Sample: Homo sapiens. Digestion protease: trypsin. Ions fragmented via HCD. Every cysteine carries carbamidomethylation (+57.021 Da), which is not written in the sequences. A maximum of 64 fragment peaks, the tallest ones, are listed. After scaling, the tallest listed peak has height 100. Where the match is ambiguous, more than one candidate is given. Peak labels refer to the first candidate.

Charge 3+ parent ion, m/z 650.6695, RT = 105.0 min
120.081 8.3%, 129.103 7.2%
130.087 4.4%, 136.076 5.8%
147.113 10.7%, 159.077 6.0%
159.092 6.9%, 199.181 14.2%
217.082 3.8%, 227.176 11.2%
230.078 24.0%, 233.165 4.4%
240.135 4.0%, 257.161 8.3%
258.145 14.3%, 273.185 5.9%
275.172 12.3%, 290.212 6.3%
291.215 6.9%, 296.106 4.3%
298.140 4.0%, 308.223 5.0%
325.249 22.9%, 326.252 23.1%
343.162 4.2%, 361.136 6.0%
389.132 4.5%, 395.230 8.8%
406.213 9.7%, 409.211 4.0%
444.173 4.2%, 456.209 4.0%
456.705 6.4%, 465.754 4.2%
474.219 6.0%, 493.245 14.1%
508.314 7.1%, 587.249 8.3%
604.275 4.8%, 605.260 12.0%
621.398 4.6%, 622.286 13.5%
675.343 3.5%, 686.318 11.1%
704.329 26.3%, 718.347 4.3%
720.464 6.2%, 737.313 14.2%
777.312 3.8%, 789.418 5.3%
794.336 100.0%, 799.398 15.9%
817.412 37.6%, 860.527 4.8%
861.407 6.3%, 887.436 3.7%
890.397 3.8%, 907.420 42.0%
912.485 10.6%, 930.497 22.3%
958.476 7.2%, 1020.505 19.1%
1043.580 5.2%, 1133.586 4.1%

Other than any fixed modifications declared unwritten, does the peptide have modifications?
No modifications to list.

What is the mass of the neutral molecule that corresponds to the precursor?
The expression (m/z − 1.00728) × 3 evaluates to 1948.987 Da.

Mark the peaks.
129.103 (y(1)-H2O) | 130.087 (y(1)-NH3) | 147.113 (y(1)) | 159.077 (b(2)) | 199.181 (internal LL-CO) | 217.082 (internal ES) | 227.176 (internal LL) | 257.161 (y(2)-H2O) | 258.145 (y(2)-NH3) | 275.172 (y(2)) | 361.136 (b(4)) | 389.132 (internal GDES) | 406.213 (y(3)) | 456.209 (b(5)-H2O) | 474.219 (b(5)) | 493.245 (y(4)) | 587.249 (b(6)-H2O) | 604.275 (y(5)-H2O) | 605.260 (b(6)) | 622.286 (y(5)) | 686.318 (b(7)-H2O) | 704.329 (b(7)) | 737.313 (y(6)) | 777.312 (y(7)-NH3) | 789.418 (a(8)) | 794.336 (y(7)) | 799.398 (b(8)-H2O) | 817.412 (b(8)) | 890.397 (y(8)-NH3) | 907.420 (y(8)) | 912.485 (b(9)-H2O) | 930.497 (b(9)) | 1020.505 (y(9)) | 1043.580 (b(10)) | 1133.586 (y(10))

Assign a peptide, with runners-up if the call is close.
TGSDLMVLLLLGDESMQK
Reliability: 99%

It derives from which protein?
Rap1 GTPase-GDP dissociation stimulator 1 (RAP1GDS1, P52306), residues 291 to 308.